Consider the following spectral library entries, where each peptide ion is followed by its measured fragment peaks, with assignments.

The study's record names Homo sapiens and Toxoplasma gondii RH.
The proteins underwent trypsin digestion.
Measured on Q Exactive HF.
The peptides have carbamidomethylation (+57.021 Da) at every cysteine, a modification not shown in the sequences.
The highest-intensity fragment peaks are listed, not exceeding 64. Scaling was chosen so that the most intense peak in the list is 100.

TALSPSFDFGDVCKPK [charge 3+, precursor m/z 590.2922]
m/z=110.0719 | rel_int=3
m/z=120.0813 | rel_int=8 | annotation=imm F
m/z=129.1026 | rel_int=5 | annotation=y1-H2O
m/z=136.0762 | rel_int=3
m/z=145.0975 | rel_int=6 | annotation=a2
m/z=147.1132 | rel_int=3 | annotation=y1
m/z=173.0927 | rel_int=5 | annotation=b2
m/z=173.1291 | rel_int=3
m/z=175.1195 | rel_int=8
m/z=183.1492 | rel_int=3
m/z=201.1236 | rel_int=4
m/z=229.1192 | rel_int=2
m/z=244.1669 | rel_int=6 | annotation=y2
m/z=263.1402 | rel_int=3
m/z=289.1316 | rel_int=6
m/z=328.1884 | rel_int=5
m/z=358.1896 | rel_int=10
m/z=372.2641 | rel_int=3 | annotation=y3
m/z=373.2126 | rel_int=3 | annotation=b4
m/z=403.2275 | rel_int=4
m/z=427.1826 | rel_int=5
m/z=445.1893 | rel_int=3
m/z=447.1904 | rel_int=11 | annotation=internal PSFD
m/z=488.2097 | rel_int=3
m/z=512.2708 | rel_int=3
m/z=526.2593 | rel_int=3
m/z=531.2890 | rel_int=10
m/z=534.2167 | rel_int=5
m/z=540.2685 | rel_int=8
m/z=551.2543 | rel_int=3
m/z=558.2755 | rel_int=5
m/z=559.8096 | rel_int=4
m/z=567.2747 | rel_int=3
m/z=573.2524 | rel_int=4
m/z=610.3323 | rel_int=7
m/z=618.3220 | rel_int=21
m/z=631.3616 | rel_int=17 | annotation=y5
m/z=639.3351 | rel_int=8
m/z=656.3499 | rel_int=4
m/z=672.3782 | rel_int=6
m/z=681.3691 | rel_int=11
m/z=695.3670 | rel_int=5
m/z=697.3722 | rel_int=7
m/z=698.8346 | rel_int=33 | annotation=y12++
m/z=715.3737 | rel_int=100
m/z=735.3669 | rel_int=9
m/z=746.3870 | rel_int=5 | annotation=y6
m/z=775.3945 | rel_int=6
m/z=803.4058 | rel_int=31 | annotation=y7
m/z=806.4103 | rel_int=5
m/z=812.4299 | rel_int=16
m/z=828.4140 | rel_int=6
m/z=855.4326 | rel_int=20
m/z=873.4391 | rel_int=34
m/z=890.4197 | rel_int=7
m/z=941.4775 | rel_int=7
m/z=950.4767 | rel_int=34 | annotation=y8
m/z=957.4784 | rel_int=8
m/z=970.4681 | rel_int=54
m/z=984.4677 | rel_int=36
m/z=1002.4858 | rel_int=20
m/z=1065.5034 | rel_int=43 | annotation=y9
m/z=1212.5826 | rel_int=33 | annotation=y10
m/z=1299.6031 | rel_int=35 | annotation=y11
Conf.: confident, 99%